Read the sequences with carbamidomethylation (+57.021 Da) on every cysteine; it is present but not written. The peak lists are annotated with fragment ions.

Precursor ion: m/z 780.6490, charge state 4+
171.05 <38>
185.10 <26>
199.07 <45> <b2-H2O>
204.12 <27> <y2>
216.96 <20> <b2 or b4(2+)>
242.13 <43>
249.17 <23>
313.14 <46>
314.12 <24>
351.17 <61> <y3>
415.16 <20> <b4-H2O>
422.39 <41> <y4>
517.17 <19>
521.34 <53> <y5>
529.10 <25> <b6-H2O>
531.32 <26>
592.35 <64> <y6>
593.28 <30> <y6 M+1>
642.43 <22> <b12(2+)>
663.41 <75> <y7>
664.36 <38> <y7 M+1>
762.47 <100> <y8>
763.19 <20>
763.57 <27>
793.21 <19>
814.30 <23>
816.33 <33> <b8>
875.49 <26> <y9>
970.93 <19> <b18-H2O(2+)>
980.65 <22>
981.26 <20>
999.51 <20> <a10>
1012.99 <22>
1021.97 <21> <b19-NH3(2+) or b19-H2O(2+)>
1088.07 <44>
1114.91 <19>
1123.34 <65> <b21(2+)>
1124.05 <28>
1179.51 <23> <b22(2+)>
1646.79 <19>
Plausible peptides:
1) ESESGGLRPNKQTFNPTDTNALVAAVAFGK (confidence 90%)
Modifications: none; Formula: C135H215N39O46; Theoretical neutral mass: 3118.5683 Da; Precursor error: -0.5 ppm; Matched intensity: 62%; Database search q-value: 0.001; Species: Homo sapiens; Neutral mass: 3118.567 Da; Order not fixed by the main ion series: E1-R8, P9-Q12, T13-A21, G29-K30

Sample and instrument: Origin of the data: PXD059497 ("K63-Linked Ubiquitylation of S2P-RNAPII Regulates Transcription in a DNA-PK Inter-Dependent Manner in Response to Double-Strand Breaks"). The sample derives from Homo sapiens. Recorded for this sample: strain: U2OS; material: cell lysate immunoprecipitate; treatment: neocarzinostatin; time: 2 h; antibody: control IgG; extract: immunoprecipitation, on-bead digestion. The digestion used trypsin. Measured on Orbitrap Fusion Lumos (HCD). Fragment tolerance: 0.5 m/z.